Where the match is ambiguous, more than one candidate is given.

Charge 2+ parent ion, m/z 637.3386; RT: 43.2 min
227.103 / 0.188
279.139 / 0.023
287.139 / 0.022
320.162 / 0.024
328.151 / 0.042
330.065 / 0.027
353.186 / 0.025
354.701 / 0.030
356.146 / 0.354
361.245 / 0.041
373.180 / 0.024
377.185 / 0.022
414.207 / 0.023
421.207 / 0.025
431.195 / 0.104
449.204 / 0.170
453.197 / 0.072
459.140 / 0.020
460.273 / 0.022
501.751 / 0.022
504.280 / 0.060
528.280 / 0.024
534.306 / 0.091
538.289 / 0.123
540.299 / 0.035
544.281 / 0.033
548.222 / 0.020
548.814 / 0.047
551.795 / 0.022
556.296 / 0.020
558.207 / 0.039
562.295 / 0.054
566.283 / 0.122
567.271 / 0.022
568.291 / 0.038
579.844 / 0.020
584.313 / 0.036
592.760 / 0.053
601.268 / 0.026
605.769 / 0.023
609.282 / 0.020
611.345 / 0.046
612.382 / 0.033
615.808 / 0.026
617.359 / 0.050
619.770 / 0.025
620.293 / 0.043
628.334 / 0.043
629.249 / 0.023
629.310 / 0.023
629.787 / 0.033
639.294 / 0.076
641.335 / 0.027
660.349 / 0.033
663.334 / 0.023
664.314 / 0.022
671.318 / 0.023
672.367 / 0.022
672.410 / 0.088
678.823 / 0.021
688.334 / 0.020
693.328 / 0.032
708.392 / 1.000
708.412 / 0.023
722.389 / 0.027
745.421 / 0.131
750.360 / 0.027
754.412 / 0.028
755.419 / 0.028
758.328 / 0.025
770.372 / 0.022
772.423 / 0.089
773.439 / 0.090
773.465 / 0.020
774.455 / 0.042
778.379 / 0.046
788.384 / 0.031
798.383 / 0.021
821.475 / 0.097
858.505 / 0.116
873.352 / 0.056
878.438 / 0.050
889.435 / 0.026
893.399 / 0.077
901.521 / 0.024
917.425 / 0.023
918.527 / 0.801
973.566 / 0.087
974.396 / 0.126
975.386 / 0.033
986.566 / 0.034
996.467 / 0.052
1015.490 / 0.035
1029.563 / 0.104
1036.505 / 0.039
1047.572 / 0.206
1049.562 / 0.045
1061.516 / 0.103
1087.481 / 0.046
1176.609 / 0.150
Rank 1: PEEPIPSYTIK (confidence 99%)
Elemental formula: C59H92N12O19
Monoisotopic mass: 1272.6602 Da
Intensity explained: 53%
Bonds covered: 8 of 10
Interpreted peaks: [(361.245, "y3"), (611.345, "y5"), (708.392, "y6"), (354.701, "y6++"), (821.475, "y7"), (918.527, "y8"), (1047.572, "y9"), (1176.609, "y10"), (227.103, "b2"), (356.146, "b3"), (453.197, "b4"), (566.283, "b5"), (663.334, "b6"), (750.360, "b7"), (1029.563, "y9-H2O"), (996.467, "b9-H2O"), (328.151, "a3"), (538.289, "a5"), (628.334, "precursor-H2O++"), (449.204, "internal PSYT")]

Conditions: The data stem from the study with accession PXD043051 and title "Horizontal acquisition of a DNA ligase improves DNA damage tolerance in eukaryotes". Species of origin: Adineta vaga. Sample conditions: material: whole animal soluble protein extract. The peptides result from digestion with trypsin. Mass spectrometer: timsTOF Pro.